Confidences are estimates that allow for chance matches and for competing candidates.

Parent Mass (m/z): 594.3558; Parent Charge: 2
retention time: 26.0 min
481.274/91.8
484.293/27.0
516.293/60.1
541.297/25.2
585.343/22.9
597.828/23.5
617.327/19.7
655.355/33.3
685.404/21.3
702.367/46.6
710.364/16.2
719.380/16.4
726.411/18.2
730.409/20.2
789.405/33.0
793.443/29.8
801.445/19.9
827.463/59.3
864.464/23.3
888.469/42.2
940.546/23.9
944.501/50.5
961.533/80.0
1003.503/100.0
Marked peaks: no assignments
Proposed sequence: unidentified

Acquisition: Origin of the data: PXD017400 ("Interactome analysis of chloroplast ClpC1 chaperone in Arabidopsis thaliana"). This sample is of Arabidopsis thaliana origin. Conditions of this sample: material: rosette leaf, StrepTactin affinity eluate. Proteins were proteolysed with trypsin. Acquisition was done on Q Exactive.